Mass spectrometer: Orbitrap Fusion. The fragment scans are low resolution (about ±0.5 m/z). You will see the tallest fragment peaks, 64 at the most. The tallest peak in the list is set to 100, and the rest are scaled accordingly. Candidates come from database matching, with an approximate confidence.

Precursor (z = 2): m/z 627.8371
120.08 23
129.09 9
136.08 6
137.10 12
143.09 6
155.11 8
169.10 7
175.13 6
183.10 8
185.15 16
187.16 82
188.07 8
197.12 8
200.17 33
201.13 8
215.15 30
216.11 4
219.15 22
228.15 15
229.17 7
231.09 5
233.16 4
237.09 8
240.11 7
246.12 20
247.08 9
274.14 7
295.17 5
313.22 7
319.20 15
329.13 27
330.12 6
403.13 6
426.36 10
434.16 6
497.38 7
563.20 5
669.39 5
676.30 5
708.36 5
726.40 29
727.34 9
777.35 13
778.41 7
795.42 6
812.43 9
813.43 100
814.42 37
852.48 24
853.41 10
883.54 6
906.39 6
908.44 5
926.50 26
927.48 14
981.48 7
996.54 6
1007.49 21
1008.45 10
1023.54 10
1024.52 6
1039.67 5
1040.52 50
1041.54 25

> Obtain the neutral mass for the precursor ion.
Neutral mass = 2 × (m/z − 1.00728) = 1253.660 Da.

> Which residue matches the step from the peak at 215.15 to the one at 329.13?
A difference of 113.98 is observed; it matches asparagine (N), residue mass 114.04.

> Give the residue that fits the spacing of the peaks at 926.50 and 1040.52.
That is a gap of 114.02, so it matches asparagine (N) (residue mass 114.04).

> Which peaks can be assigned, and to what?
ion	m/z
y7	813.43
a2	187.16
y9	1040.52
y7 isotope	814.42
b2	215.15
y6	726.40
b3	329.13
y8	926.50
y9 isotope	1041.54
y1	185.15
y8 isotope	927.48
y9-NH3	1023.54
y3	426.36
y6 isotope	727.34
b8-NH3	812.43
b2-H2O	197.12
y2	313.22
y7-H2O	795.42
y9-NH3 isotope	1024.52
y6-H2O	708.36
y8-H2O	908.44
y5	669.39
y2-H2O	295.17

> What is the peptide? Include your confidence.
{"TLNISGNEIQR(+10.01)": "99%"}

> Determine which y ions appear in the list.
y1, y2, y3, y5, y6, y7, y8 and y9.